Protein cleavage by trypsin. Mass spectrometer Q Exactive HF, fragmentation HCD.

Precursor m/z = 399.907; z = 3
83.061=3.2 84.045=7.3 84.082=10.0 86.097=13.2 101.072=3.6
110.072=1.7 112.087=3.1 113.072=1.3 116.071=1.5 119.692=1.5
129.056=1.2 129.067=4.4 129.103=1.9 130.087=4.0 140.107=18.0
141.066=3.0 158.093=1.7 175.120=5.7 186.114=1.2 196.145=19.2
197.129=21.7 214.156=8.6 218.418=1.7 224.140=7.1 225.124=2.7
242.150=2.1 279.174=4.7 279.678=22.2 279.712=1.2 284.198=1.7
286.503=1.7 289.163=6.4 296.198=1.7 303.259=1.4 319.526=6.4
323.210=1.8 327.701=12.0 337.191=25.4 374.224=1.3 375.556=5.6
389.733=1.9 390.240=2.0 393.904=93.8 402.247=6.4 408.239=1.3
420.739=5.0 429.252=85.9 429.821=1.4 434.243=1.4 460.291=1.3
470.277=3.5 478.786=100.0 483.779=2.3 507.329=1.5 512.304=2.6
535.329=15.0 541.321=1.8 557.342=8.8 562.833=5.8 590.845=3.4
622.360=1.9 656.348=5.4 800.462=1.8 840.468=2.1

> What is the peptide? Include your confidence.
QLVK[Propionyl]DRLGGR
Posterior probability: 90%

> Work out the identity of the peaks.
* 84.045 = Q-NH3 immonium
* 86.097 = L/I immonium
* 101.072 = a1
* 112.087 = R-NH3 immonium
* 158.093 = y1-NH3
* 175.120 = y1
* 214.156 = a2
* 224.140 = b2-H2O
* 225.124 = b2-NH3
* 242.150 = b2
* 279.678 = y5(2+)
* 284.198 = internal VK[Propionyl]
* 286.503 = y7(3+)
* 289.163 = y3
* 319.526 = y8(3+)
* 323.210 = b3-H2O
* 337.191 = y6(2+)
* 389.733 = b6-H2O(2+)
* 393.904 = precursor-H2O(3+)
* 402.247 = y4
* 420.739 = y7-NH3(2+)
* 429.252 = y7(2+)
* 470.277 = y8-NH3(2+)
* 478.786 = y8(2+)
* 507.329 = b4-H2O
* 512.304 = b9(2+)
* 535.329 = y9(2+)
* 541.321 = y5-NH3
* 622.360 = b5-H2O
* 656.348 = y6-NH3
* 840.468 = y7-NH3